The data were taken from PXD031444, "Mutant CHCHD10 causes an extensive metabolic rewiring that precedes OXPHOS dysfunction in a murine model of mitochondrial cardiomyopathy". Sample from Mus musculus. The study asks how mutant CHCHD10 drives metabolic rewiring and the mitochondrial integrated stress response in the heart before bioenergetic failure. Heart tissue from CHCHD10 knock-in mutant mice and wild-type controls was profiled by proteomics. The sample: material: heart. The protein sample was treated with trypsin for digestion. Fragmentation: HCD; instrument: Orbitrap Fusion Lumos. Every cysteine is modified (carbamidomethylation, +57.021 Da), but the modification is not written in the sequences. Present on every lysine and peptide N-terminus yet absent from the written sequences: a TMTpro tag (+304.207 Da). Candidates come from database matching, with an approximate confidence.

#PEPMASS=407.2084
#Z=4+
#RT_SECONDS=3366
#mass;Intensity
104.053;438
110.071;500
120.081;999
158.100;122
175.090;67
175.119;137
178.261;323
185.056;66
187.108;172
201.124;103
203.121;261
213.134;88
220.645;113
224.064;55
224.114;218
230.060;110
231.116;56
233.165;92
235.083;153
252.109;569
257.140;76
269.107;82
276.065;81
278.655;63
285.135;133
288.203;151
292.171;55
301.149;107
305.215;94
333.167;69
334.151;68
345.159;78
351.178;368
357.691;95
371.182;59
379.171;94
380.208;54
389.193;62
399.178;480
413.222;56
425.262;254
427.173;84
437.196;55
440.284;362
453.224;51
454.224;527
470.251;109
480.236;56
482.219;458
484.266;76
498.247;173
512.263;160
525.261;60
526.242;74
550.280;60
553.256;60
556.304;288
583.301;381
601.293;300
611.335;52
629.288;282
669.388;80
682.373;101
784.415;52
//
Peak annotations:
ion	m/z
y1 +R	175.119
y2 +L	288.203
y3 +H	425.262
y3^2	213.134
y4 +M	556.304
y4^2	278.655
y5 +I	669.388
y6 +D	784.415
imm. M	104.053
imm. H	110.071
intact tag	305.215
Peptide: CDVYDIMHLR
Reliability: 99%
Modifications: only the fixed ones
Molecular formula: C64[13C]7H113N17[15N]2O20S2
Error: +1.1 ppm
Share of listed intensity explained: 19%
Bond coverage: 6 of 9
Protein's organism: Mus musculus